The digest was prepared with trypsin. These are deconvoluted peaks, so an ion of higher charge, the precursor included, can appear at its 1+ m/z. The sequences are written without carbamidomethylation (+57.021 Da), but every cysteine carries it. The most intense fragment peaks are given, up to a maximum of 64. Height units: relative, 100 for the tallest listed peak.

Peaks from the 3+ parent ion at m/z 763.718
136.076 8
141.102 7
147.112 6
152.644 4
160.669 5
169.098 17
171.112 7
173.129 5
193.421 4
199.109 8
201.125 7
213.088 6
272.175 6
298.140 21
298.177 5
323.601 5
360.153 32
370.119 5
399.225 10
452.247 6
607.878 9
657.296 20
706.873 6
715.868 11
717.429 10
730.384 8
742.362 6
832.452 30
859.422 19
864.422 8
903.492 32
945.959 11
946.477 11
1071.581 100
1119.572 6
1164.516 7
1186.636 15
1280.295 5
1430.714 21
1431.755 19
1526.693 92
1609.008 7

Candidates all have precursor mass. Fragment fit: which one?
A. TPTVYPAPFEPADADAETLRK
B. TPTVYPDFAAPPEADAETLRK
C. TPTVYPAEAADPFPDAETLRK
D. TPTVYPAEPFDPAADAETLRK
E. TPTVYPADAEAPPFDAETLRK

Final answer: D, TPTVYPAEPFDPAADAETLRK.

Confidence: almost certain
Peak assignments: 136.076 -> imm(Y), 141.102 -> internal PA-28, 147.112 -> y1, 169.098 -> internal PA, 171.112 -> a2, 173.129 -> internal TV-28, 199.109 -> b2, 201.125 -> internal TV, 213.088 -> internal DP, 298.140 -> internal PAE, 298.177 -> internal PTV, 360.153 -> internal PFD, 399.225 -> b4, 452.247 -> y8^2, 706.873 -> y13-18^2, 715.868 -> y13^2, 717.429 -> y6, 730.384 -> b7, 832.452 -> y7, 859.422 -> b8, 864.422 -> y16^2, 903.492 -> y8, 945.959 -> y17^2, 1071.581 -> y10, 1430.714 -> y13